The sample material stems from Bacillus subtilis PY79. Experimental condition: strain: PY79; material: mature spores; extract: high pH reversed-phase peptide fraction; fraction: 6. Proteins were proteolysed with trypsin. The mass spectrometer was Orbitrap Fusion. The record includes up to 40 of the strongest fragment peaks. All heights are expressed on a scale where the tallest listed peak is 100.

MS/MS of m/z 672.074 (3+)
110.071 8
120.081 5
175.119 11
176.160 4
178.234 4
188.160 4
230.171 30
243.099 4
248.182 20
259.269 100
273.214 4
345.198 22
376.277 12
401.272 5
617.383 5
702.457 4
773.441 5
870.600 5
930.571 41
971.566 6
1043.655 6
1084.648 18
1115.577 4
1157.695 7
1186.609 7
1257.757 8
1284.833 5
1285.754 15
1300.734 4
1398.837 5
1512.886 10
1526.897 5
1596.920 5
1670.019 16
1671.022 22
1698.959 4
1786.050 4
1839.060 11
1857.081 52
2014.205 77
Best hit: [TMT6plex]-N[Deamidated]K[TMT6plex]IDINQLQSLLR, probability 0.99
Elemental formula: C83[13C]8H158N22[15N]2O26; Calculated monoisotopic mass: 2013.1988 Da; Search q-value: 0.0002; Protein: UPF0702 transmembrane protein YetF (yetF, O31533); Protein positions: 111-123; Observed mass: 2013.200 Da
Fragment ions: 175.119: y1; 971.566: y8; 1084.648: y9; 1670.019: y12; 345.198: b1; 702.457: b2; 930.571: b4; 1043.655: b5; 1157.695: b6; 1285.754: b7; 1398.837: b8; 1526.897: b9; 1257.757: a7; 2014.205: precursor; 230.171: whole tag; 1671.022: y12 13C